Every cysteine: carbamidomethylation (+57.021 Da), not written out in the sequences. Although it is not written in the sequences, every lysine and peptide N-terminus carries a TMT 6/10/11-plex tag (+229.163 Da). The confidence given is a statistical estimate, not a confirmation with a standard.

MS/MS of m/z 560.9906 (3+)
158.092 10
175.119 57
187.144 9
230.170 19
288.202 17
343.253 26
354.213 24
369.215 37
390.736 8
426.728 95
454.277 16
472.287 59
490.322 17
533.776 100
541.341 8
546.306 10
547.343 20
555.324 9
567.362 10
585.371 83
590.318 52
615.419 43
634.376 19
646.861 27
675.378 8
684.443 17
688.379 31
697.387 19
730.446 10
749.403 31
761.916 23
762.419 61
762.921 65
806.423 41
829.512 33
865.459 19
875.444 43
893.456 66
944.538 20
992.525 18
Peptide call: IFGSDGLIITM[+15.9949]LR
Assignment confidence: 99%
Modified residues: oxidation on M11
Elemental formula: C73[13C]4H130N17[15N]O21S
Explained intensity: 31%
Backbone bonds with an ion: 8 of 12
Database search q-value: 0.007
Fragment annotation:
ion	m/z
y5-CH4SO+	585.371
y4-CH4SO+	472.287
y1+	175.119
b6+	806.423
b5+	749.403
b1+	343.253
b3+	547.343
cleaved tag	230.170
b4+	634.376
y2+	288.202
b2+	490.322
y1-NH3+	158.092

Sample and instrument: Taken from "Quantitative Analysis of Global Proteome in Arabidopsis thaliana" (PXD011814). The analysed material came from Arabidopsis thaliana. Quantitative proteomics of Arabidopsis thaliana seedlings comparing the gr1 mutant with wild type. Samples were TMT 6-plex labelled, pooled and fractionated by high pH reverse-phase HPLC, so each run is one fraction of the mixed sample. Conditions of this sample: material: seedling. The proteins underwent trypsin digestion. MS2 spectra: HCD, acquired on Q Exactive.